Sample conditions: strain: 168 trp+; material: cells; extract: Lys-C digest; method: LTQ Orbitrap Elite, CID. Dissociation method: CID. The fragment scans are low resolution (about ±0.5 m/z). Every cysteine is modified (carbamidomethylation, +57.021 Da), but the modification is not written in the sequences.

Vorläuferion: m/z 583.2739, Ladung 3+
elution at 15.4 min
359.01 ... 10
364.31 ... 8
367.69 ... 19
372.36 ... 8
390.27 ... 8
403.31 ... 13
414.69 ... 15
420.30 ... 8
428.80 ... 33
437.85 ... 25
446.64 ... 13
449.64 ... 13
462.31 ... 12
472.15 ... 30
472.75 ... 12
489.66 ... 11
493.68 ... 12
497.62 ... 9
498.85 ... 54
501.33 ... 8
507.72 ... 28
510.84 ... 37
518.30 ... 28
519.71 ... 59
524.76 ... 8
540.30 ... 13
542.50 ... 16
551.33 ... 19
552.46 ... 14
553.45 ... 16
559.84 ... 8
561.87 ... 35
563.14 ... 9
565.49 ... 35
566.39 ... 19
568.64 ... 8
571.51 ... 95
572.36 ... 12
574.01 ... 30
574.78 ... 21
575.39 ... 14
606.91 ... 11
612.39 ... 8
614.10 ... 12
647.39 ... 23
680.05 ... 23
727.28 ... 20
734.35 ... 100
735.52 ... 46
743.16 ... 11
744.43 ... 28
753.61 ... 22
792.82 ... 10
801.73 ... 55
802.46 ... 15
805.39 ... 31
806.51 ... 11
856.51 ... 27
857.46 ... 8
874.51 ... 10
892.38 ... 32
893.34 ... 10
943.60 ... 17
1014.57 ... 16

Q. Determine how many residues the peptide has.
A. The peptide is 15 residues long.

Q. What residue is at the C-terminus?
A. Lysine, K.

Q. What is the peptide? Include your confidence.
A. IERVNDESASEQENK (secure, 99%)

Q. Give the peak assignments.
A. 364.31 b6++, 390.27 y3, 403.31 y7++, 428.80 b7++, 446.64 y8++, 498.85 b9-H2O++, 501.33 y4-NH3, 507.72 b9++, 518.30 y4, 551.33 b10++, 568.64 y10++, 606.91 b11-H2O++, 612.39 b5, 647.39 y5, 680.05 b12++, 734.35 y6, 735.52 y6 13C, 744.43 b13++ or y13-H2O++, 753.61 y13++, 801.73 b14++, 805.39 y7, 806.51 y7 13C, 856.51 b7, 857.46 b7 13C, 892.38 y8, 893.34 y8 13C, 1014.57 b9

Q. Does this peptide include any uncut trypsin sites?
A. missed=1; after R3.

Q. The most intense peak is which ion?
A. It is y6 at m/z 734.35: the last 6 residues (SEQENK), charge 1+.

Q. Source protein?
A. UDP-N-acetylglucosamine 1-carboxyvinyltransferase 1 (murAA, P70965), residues 414 to 428.

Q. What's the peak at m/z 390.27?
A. m/z 390.27 = y3; the last 3 residues (ENK), charge 1+.